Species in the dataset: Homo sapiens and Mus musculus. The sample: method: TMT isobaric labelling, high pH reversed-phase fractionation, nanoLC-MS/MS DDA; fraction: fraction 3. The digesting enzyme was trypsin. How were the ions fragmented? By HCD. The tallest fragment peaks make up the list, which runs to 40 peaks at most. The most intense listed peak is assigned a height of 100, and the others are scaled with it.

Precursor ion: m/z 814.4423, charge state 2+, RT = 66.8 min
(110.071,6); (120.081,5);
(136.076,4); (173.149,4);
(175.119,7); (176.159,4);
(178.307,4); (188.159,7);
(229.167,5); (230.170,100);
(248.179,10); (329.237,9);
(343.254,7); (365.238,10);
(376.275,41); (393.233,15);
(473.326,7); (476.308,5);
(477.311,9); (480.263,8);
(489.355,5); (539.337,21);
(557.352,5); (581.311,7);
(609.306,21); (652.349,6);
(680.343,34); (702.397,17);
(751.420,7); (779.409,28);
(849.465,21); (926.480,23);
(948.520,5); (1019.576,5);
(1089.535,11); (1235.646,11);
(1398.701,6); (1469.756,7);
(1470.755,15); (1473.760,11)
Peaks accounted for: 230.17 intact tag | 376.28 y(1) | 680.34 b(4) | 779.41 b(5) | 926.48 b(6) | 609.31 b(3) | 849.47 y(4) | 539.34 y(2) | 702.40 y(3) | 393.23 b(1) | 1235.65 y(8) | 1089.54 b(7) | 365.24 a(1) | 480.26 b(2) | 581.31 a(3) | 751.42 a(5) | 652.35 a(4) | 120.08 imm(F) | 1019.58 y(6) | 136.08 imm(Y)
Proposed peptide: [TMT6plex]-YSEAVFYYK[TMT6plex], 99%
Mods: a TMT 6/10/11-plex tag on the N-terminus and a TMT 6/10/11-plex tag on K9; Elemental formula: C74[13C]8H116N12[15N]2O20; Calculated mass: 1626.8699 Da; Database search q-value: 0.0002; Observed mass: 1626.870 Da